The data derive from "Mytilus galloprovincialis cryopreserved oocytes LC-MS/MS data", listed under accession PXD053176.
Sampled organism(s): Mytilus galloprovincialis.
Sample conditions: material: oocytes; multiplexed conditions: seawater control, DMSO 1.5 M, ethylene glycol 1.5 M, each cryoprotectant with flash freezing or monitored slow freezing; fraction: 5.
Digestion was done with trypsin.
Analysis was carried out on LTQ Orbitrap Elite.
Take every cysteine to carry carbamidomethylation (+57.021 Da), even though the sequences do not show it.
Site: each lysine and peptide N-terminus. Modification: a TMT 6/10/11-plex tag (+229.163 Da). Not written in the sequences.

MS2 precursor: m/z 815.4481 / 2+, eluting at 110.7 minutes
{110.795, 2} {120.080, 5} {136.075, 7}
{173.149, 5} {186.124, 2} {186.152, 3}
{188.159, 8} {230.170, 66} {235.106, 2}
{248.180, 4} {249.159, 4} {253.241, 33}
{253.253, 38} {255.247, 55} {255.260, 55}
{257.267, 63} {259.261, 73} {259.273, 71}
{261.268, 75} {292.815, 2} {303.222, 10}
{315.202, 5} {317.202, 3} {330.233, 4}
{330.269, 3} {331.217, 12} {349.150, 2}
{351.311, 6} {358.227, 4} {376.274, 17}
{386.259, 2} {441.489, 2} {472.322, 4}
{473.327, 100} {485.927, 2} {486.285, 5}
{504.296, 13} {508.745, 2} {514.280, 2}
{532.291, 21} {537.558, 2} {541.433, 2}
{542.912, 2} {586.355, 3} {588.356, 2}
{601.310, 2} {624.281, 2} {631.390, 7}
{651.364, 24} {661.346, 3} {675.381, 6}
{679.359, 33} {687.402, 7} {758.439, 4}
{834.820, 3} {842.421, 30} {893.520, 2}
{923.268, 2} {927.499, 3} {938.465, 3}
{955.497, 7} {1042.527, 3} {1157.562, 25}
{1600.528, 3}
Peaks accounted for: y1 at 376.274 | y2 at 473.327 | y3 at 588.356 | y4 at 675.381 | b1 at 331.217 | b3 at 532.291 | b4 at 679.359 | b5 at 842.421 | b6 at 955.497 | b7 at 1042.527 | b8 at 1157.562 | b3-H2O at 514.280 | b4-H2O at 661.346 | a1 at 303.222 | a3 at 504.296 | a4 at 651.364 | NSF internal at 349.150 | Imm-F at 120.080 | Imm-Y at 136.075 | whole tag at 230.170
ID: TNSFYISDPK - 99%
Modifications: only the fixed ones | Calculated mass: 1628.8816 Da | Share of listed intensity explained: 40% | Bonds covered: 8 of 9 | Taxon: Mytilus galloprovincialis | Neutral mass: 1628.882 Da | Residues the ladder does not order: N2-S3